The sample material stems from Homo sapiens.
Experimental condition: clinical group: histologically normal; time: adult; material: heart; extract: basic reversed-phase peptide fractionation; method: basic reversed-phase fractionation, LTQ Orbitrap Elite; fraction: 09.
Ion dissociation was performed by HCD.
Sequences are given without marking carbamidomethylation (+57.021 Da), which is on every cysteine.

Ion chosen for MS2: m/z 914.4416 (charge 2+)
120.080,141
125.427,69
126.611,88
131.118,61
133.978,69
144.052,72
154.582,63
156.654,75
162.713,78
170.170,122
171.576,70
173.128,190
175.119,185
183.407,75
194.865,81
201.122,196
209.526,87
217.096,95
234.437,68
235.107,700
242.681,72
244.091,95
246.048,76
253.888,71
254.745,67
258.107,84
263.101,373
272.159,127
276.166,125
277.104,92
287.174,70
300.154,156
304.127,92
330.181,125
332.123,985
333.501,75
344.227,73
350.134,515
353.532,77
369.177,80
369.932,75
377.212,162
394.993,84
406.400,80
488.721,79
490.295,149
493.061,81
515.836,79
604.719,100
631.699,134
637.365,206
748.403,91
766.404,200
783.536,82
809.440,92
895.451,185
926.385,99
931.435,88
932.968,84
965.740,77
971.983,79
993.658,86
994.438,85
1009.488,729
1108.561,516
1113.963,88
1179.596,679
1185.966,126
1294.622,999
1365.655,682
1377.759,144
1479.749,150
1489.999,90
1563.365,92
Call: DFSLADAVNQ(+0.98)EFLTTR (firm)
Formula: C80H122N20O29 | Calculated monoisotopic mass: 1826.8687 Da | Precursor mass error: -0.0 ppm | Intensity explained: 66% | Bonds covered: 14 of 15 | Taxon: Homo sapiens | Neutral mass: 1826.869 Da | Residues whose order the peaks leave open: D1-F2
Peak annotations: 175.119 y1; 276.166 y2; 377.212 y3; 490.295 y4; 637.365 y5; 766.404 y6; 895.451 y7; 1009.488 y8; 1108.561 y9; 1179.596 y10; 1294.622 y11; 1365.655 y12; 263.101 b2; 350.134 b3; 748.403 y6-H2O; 332.123 b3-H2O; 235.107 a2; 173.128 internal SL-CO; 201.122 internal SL; 244.091 internal NQ(+0.98); 258.107 internal ADA; 272.159 internal SLA; 300.154 internal LAD; 120.080 imm(F)